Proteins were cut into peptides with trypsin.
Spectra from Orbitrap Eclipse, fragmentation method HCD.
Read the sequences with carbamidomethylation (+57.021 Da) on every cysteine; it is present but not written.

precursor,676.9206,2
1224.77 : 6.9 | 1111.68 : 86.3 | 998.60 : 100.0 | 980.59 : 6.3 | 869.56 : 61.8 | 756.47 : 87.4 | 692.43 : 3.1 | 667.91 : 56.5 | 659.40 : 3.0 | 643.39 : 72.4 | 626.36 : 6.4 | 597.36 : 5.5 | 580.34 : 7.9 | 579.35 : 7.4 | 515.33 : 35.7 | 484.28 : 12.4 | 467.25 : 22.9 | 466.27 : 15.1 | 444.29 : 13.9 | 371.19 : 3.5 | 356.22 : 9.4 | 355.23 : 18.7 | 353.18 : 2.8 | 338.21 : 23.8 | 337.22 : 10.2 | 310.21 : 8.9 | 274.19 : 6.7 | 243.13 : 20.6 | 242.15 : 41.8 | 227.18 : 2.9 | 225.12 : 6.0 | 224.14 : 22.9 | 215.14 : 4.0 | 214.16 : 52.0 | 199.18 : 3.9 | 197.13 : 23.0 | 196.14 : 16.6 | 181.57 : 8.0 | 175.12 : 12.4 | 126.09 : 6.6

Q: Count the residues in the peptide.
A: Peptide length = 11 residues.

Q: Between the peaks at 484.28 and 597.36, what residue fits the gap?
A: The distance between the peaks is 113.08, which fits the residue mass of leucine or isoleucine (L/I), 113.08.

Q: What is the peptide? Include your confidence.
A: QLIELLQAK[Acetyl]VR
Conf.: 0.99

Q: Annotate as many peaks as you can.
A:
| m/z | ion |
|---|---|
| 126.09 | immonium K(ac)-NH3 |
| 175.12 | y1 |
| 199.18 | internal LI-CO |
| 214.16 | a2 |
| 215.14 | internal IE-CO |
| 224.14 | b2-H2O |
| 225.12 | b2-NH3 |
| 227.18 | internal LI |
| 242.15 | b2 |
| 243.13 | internal IE |
| 274.19 | y2 |
| 337.22 | b3-H2O |
| 338.21 | b3-NH3 |
| 355.23 | b3 |
| 356.22 | internal LIE |
| 444.29 | y3 |
| 466.27 | b4-H2O |
| 467.25 | b4-NH3 |
| 484.28 | b4 |
| 515.33 | y4 |
| 579.35 | b5-H2O |
| 580.34 | b5-NH3 |
| 597.36 | b5 |
| 626.36 | y5-NH3 |
| 643.39 | y5 |
| 667.91 | precursor-H2O^2+ |
| 692.43 | b6-H2O |
| 756.47 | y6 |
| 869.56 | y7 |
| 980.59 | y8-H2O |
| 998.60 | y8 |
| 1111.68 | y9 |
| 1224.77 | y10 |

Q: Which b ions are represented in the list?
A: b2, b3, b4 and b5.

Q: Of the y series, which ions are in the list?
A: y1, y2, y3, y4, y5, y6, y7, y8, y9 and y10.

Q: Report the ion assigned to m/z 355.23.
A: m/z 355.23 = b3; the first 3 residues (QLI), charge 1+.

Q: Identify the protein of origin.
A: V-type proton ATPase subunit H (VMA13, P41807), residues 397 to 407.